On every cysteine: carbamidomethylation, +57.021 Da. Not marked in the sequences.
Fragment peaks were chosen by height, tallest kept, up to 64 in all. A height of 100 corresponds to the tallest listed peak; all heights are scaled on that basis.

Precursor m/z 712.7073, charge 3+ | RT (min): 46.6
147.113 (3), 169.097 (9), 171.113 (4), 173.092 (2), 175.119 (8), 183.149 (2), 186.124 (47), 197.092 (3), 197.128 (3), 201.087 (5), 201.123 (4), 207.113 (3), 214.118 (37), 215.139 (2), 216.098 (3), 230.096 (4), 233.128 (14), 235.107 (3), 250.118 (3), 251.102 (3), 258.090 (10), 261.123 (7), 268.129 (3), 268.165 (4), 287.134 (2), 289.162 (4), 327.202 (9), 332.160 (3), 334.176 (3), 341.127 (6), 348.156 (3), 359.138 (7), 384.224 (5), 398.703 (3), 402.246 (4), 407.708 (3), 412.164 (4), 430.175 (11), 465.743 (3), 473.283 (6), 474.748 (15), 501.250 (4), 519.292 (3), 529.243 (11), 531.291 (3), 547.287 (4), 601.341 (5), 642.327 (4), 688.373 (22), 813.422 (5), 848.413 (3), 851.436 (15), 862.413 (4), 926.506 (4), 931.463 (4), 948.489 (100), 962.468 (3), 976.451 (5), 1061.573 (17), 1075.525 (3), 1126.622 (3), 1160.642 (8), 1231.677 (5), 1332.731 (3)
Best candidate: NVLGYPCTAVLPYSQALNR (prob. 0.99)
Modifications: only the fixed ones
Error: +7.8 ppm
Matched intensity: 84%
Bond coverage: 16 of 18
Protein match: Glucose-6-phosphate isomerase (pgi, C7GBK3)
Location: 348-366
Residues whose order the peaks leave open: N1-V2, P6-C7
Assignments: {"948.489": "y8", "186.124": "a2", "214.118": "b2", "688.373": "y6", "1061.573": "y9", "474.748": "y8 2+", "851.436": "y7", "233.128": "int(YP-CO)", "430.175": "int(PCTA)", "529.243": "int(PCTAV)", "258.090": "int(PC)", "327.202": "b3", "1160.642": "y10", "175.119": "y1", "359.138": "int(PCT)", "261.123": "int(YP)", "473.283": "y4", "341.127": "int(PCT-H2O)", "601.341": "y5", "384.224": "b4", "976.451": "b9", "1231.677": "y11", "931.463": "y8-NH3", "642.327": "int(PCTAVL)", "547.287": "b5", "230.096": "int(PC-CO)", "289.162": "y2", "171.113": "int(LG)", "402.246": "y3", "1332.731": "y12", "1075.525": "b10", "519.292": "a5", "216.098": "int(SQ)", "251.102": "int(YS)", "348.156": "int(PYS)", "465.743": "y8-H2O 2+", "531.291": "y9 2+", "197.092": "b2-NH3", "334.176": "int(LGY)", "173.092": "int(TA)", "287.134": "int(SQA)"}

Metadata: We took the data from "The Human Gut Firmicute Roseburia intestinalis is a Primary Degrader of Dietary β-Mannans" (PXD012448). Sample species: Roseburia intestinalis L1-82. Conditions of this sample: strain: L1-82; genome: PRJNA30005; medium: YCFA with 0.5% glucose; time: mid-exponential phase. Proteins were cut into peptides with trypsin. Fragment spectra were generated by HCD and measured on Q Exactive.